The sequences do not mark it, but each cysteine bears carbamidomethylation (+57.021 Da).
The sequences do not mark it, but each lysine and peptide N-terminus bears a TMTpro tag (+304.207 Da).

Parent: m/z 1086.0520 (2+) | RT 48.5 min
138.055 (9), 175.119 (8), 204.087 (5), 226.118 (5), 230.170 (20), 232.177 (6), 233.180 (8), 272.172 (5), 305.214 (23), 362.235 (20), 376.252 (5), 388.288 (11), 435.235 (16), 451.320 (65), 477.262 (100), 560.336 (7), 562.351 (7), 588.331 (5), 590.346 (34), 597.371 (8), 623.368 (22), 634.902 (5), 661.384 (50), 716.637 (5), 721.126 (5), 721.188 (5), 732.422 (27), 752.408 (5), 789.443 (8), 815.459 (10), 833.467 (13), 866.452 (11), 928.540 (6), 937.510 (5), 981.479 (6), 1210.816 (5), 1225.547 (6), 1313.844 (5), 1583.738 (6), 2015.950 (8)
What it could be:
1. GDIAATLEDDNEGDK: almost certain
Modified residues: only the fixed ones | Molecular formula: C78[13C]14H149N19[15N]4O36 | Precursor error: +0.4 ppm | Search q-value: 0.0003 | Order not fixed by the main ion series: E8-D9, G13-D14
Ion assignments: {"451.32": "y1", "623.37": "y3", "752.41": "y4", "866.45": "y5", "981.48": "y6", "1225.55": "y8", "362.24": "b1", "477.26": "b2", "590.35": "b3", "661.38": "b4", "732.42": "b5", "833.47": "b6", "815.46": "b6-H2O", "928.54": "b7-H2O", "562.35": "a3", "305.21": "tag ion"}

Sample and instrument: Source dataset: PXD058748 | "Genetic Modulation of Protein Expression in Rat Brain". The sample was prepared from Rattus norvegicus. Experimental condition: material: whole brain. The proteins underwent trypsin digestion. Fragmentation: HCD; instrument: Orbitrap Fusion.